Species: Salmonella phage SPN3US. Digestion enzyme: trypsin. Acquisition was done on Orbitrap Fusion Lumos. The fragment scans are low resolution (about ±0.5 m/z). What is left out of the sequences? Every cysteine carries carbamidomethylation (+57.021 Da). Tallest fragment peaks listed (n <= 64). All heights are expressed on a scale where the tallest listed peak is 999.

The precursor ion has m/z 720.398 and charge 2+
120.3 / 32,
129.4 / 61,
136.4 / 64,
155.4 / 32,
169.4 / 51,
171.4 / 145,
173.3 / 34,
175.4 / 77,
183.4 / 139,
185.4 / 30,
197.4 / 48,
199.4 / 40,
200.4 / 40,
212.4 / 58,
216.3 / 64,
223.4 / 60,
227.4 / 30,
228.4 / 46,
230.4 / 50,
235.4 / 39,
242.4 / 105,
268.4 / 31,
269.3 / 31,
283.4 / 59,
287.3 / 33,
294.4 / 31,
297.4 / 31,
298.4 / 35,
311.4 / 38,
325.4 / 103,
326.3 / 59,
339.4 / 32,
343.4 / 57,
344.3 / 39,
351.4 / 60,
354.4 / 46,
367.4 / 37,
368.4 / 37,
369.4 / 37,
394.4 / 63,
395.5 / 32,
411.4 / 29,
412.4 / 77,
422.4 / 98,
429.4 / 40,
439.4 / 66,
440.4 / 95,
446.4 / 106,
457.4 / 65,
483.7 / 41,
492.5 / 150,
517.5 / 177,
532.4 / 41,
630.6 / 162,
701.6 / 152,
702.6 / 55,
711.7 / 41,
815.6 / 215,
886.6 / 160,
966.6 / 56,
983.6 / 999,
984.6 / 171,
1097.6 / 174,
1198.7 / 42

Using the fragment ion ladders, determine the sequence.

The 2+ precursor at m/z 720.398 corresponds to a neutral mass of 1438.781 Da.

y series, read from the C-terminus, beginning at water plus a proton (19.018):
y1 175.4: +156.4 = R
y? 446.4: +271.0 = a gap (could be D + R, in either order)
y? 517.5: +71.1 = A
y? 630.6: +113.1 = L/I
y? 701.6: +71.0 = A
y? 815.6: +114.0 = N
y? 886.6: +71.0 = A
y? 983.6: +97.0 = P
y? 1097.6: +114.0 = N
y? 1198.7: +101.1 = T
The last y ion falls 241.1 short of MH+, which corresponds to a gap (could be K/Q + L/I, in either order)

b ions in order from the N-terminus, measured from a proton (1.007):
b2 171.4: +170.4 = a gap (could be A + V, or G + L/I, in either order)
b3 242.4: +71.0 = A
b4 343.4: +101.0 = T
b5 457.4: +114.0 = N

These steps get as far as [170.4 Da]ATNPANALA[271.0 Da]R, leaving the gaps open. I and L are not distinguished.

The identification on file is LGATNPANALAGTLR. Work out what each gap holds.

170.4 Da is LG, whose residues add up to 170.106.
271.0 Da is GTL, whose residues add up to 271.153.
Calculated mass 1438.789 Da; observed 1438.781 Da.

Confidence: 90%
Fragment assignments:
983.6,y10
815.6,y8
517.5,y5
1097.6,y11
984.6,y10 iso1
630.6,y6
886.6,y9
701.6,y7
492.5,y10²⁺
171.4,b2
446.4,y4
242.4,b3
325.4,b4-H2O
440.4,b5-NH3
175.4,y1
439.4,b5-H2O
457.4,b5
351.4,y7²⁺
343.4,b4
702.6,y7 iso1
1198.7,y12